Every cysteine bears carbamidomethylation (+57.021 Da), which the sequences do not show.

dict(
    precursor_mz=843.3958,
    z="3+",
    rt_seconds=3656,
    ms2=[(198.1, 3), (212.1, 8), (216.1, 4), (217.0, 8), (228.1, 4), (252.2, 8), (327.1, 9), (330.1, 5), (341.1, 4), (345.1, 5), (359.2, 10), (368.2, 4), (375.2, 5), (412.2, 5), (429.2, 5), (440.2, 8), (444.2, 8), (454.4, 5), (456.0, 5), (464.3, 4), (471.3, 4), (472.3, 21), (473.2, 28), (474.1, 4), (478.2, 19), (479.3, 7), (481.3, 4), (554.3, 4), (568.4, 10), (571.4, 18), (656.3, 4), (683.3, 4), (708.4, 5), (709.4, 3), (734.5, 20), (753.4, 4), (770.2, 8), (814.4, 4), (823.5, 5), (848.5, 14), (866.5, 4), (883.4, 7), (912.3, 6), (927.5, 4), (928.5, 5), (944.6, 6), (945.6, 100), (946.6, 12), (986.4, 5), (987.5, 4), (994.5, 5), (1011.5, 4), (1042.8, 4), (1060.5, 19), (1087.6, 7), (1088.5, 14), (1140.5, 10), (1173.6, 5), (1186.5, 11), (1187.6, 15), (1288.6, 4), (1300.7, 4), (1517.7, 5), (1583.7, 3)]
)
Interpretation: TDLNPDNLQGGDDLDPNYVLSSR[Label:13C(6)15N(4)]
Est. probability: 99%
Not ruled out: nothing close
Modifications: a heavy SILAC label on R23
Formula: C99[13C]6H164N26[15N]4O42
Mass error: -1.8 ppm
Intensity explained: 58%
Protein's organism: Homo sapiens
Precursor neutral mass: 2527.166 Da
Residues whose order the peaks leave open: T1-D2, P5-D6, G10-D12, S21-R23
What each peak is: b2 at 217.0; b3 at 330.1; y3-18 at 341.1; y3 at 359.2; b4 at 444.2; y4-18 at 454.4; y4 at 472.3; y8^2+ at 473.2; y5 at 571.4; b6 at 656.3; y6 at 734.5; b7-17 at 753.4; b7 at 770.2; y15-18^2+ at 814.4; y15^2+ at 823.5; y7 at 848.5; b8-17 at 866.5; b8 at 883.4; y8-18 at 927.5; y8 at 945.6; y8 13C at 946.6; b9 at 1011.5; y9 at 1060.5; y10 at 1173.6; y11 at 1288.6; y14 at 1517.7; b15 at 1583.7

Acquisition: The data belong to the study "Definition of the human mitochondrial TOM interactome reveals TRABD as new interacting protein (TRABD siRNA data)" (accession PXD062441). Species sampled: Homo sapiens. Recorded for this sample: strain: HEK293 Flp-In T-REx; material: whole cell lysate; medium: SILAC DMEM high glucose with 10% dialyzed FBS; time: 72 h after siRNA transfection; silac mix: TRABD siRNA versus non-targeting siRNA. Protease used: trypsin. MS instrument: Orbitrap Ascend | fragmentation: HCD. Fragment m/z values are accurate only to about 0.5.